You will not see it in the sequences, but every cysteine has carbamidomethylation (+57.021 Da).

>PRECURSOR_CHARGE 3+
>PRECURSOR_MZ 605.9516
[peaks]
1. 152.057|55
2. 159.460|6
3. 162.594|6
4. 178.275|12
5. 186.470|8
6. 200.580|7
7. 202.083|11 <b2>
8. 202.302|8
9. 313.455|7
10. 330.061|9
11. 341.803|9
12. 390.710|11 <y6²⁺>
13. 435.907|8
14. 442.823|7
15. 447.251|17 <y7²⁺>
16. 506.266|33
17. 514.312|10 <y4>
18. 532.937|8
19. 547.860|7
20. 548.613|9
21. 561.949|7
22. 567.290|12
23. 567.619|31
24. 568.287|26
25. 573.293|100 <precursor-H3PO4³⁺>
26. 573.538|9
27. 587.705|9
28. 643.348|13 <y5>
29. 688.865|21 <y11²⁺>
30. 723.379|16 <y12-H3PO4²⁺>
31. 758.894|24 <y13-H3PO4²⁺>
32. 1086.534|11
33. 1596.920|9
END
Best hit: SNAS[Phospho]PEKELHENKPR
Confidence: high, 99%
PTMs: phosphorylation on S4; Chemical formula: C72H119N24O29P; Matched intensity: 42%; Bond coverage: 6 of 14; Neutral mass: 1814.833 Da

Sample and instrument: Organisms in this study: Saccharomyces cerevisiae and Homo sapiens. Recorded for this sample: extract: phosphopeptides (Fe(III)-IMAC enrichment). The instrument was Orbitrap Fusion Lumos.